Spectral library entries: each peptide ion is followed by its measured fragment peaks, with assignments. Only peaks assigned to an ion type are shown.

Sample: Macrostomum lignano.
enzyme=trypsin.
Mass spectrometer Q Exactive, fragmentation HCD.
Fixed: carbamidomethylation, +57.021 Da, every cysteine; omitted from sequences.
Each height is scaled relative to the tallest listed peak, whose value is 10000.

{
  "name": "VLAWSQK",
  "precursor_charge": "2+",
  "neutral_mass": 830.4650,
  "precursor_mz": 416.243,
  "data": {"101.072": [933, "Imm-Q"], "129.102": [2107, "y1-18"], "130.086": [727, "y1-17"], "147.113": [1838, "y1"], "157.134": [803, "LA-28 internal"], "159.092": [1353, "Imm-W"], "185.129": [595, "LA internal"], "185.165": [10000, "a2"], "213.160": [2810, "b2"], "216.098": [1118, "SQ internal"], "230.129": [826, "AW-28 internal"], "257.161": [875, "y2-18"], "258.124": [2261, "AW internal"], "258.145": [1534, "y2-17"], "274.120": [314, "WS internal"], "275.172": [1178, "y2"], "327.145": [260, "AWS-18 internal"], "344.194": [278, "y3-18"], "345.155": [504, "AWS internal"], "345.177": [405, "y3-17"], "362.204": [4614, "y3"], "371.209": [275, "LAW internal"], "548.283": [2262, "y4"], "601.311": [322, "y5-18"], "619.320": [6636, "y5"], "732.404": [2507, "y6"]}
}
Certainty: very strong, 99%

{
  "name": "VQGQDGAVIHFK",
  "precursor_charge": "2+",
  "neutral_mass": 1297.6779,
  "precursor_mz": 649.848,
  "data": {"101.072": [1943, "Imm-Q"], "110.072": [5076, "Imm-H"], "120.081": [2665, "Imm-F"], "129.066": [954, "GA internal"], "129.102": [4102, "y1-18"], "130.086": [1908, "y1-17"], "147.113": [2863, "y1"], "186.087": [2671, "QG internal"], "200.140": [1324, "a2"], "211.108": [5868, "b2-17"], "228.135": [9793, "b2"], "244.093": [1309, "QD internal"], "251.150": [1347, "IH internal"], "257.140": [1223, "HF-28 internal"], "285.135": [3291, "HF internal"], "285.156": [2092, "b3"], "294.181": [4397, "y2"], "343.162": [1029, "DGAV internal"], "350.219": [810, "VIH internal"], "413.229": [781, "y3-18"], "429.173": [1040, "QGQD internal"], "431.241": [10000, "y3"], "544.325": [4345, "y4"], "591.308": [2675, "y11-18^2"], "643.396": [1509, "y5"], "771.453": [3936, "y7"], "886.480": [3605, "y8"], "1071.559": [8952, "y10"], "1182.591": [874, "y11-17"]}
}
Certainty: very strong, 99%

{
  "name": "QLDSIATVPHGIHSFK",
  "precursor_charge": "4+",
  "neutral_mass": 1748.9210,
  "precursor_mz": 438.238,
  "data": {"101.071": [2103, "a1"], "110.071": [4388, "Imm-H"], "120.081": [4807, "Imm-F"], "129.102": [10000, "y1-18"], "130.086": [2606, "y1-17"], "147.113": [4381, "y1"], "214.155": [2186, "a2"], "224.139": [1417, "b2-18"], "225.123": [2992, "b2-17"], "242.150": [1406, "b2"], "276.170": [1281, "y2-18"], "294.181": [1588, "y2"], "308.170": [2067, "y8^3"], "339.165": [1629, "b3-18"], "340.149": [1455, "b3-17"], "381.212": [1706, "y3"], "413.221": [7275, "y7^2"], "426.198": [4584, "b4-18"], "427.179": [1413, "b4-17"], "444.204": [1504, "b4"], "452.742": [4148, "y8-18^2"], "461.747": [6944, "y8^2"], "511.285": [1377, "y9^2"], "518.272": [1760, "y4"], "539.282": [1266, "b5-18"], "688.376": [4787, "y6"], "825.435": [2197, "y7"], "922.488": [4483, "y8"]}
}
Certainty: very strong, 99%

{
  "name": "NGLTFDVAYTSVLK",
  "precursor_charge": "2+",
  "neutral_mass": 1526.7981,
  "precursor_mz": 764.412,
  "data": {"120.081": [10000, "Imm-F"], "129.102": [6251, "y1-18"], "130.087": [2902, "y1-17"], "136.076": [8280, "Imm-Y"], "144.077": [1466, "a2"], "147.113": [4069, "y1"], "172.072": [7078, "b2"], "254.150": [3889, "GLT-18 internal"], "260.197": [1433, "y2"], "268.130": [1815, "b3-17"], "272.160": [881, "GLT internal"], "285.156": [5520, "b3"], "368.193": [897, "b4-18"], "547.345": [1451, "y5"], "710.407": [1743, "y6"], "781.446": [1485, "y7"], "880.516": [1819, "y8"], "995.544": [1426, "y9"], "1142.608": [2277, "y10"], "1243.660": [2750, "y11"]}
}
Certainty: strong, 90%